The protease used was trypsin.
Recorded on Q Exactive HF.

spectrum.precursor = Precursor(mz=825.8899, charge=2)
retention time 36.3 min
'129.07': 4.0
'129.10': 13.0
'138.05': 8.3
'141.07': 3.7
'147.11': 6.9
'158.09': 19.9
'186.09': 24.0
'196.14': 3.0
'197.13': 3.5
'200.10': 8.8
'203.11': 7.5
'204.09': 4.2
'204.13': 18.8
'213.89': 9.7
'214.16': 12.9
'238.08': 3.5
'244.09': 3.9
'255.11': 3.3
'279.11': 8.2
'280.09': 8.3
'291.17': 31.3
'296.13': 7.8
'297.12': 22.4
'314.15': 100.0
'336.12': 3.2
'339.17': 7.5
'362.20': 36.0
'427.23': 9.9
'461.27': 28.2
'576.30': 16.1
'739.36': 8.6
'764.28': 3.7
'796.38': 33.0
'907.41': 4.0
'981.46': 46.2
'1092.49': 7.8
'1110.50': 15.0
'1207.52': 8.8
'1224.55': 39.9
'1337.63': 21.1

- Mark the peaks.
  y1+ +K = 147.11, y2+ +G = 204.13, y3+ +S = 291.17, y4+ +A = 362.20, y5+ +V = 461.27, y6+ +D = 576.30, y7+ +Y = 739.36, y8+ +G = 796.38, y10+ +GQ = 981.46, y11+ +E = 1110.50, y12+ +N = 1224.55, y13+ +I = 1337.63, b2+ +NA = 186.09, b3+ +Q = 314.15, b4+ +I = 427.23, y1-H2O+ = 129.10, y9-NH3+ = 907.41, y11-H2O+ = 1092.49, y12-NH3+ = 1207.52, b3-H2O+ = 296.13, b3-NH3+ = 297.12, a2+ = 158.09, int(AQ) = 200.10, int(NE) = 244.09, int(GYD) = 336.12

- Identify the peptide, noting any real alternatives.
  NAQINEGQGYDVASGK - 0.99

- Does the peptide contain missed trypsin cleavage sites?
  There are none.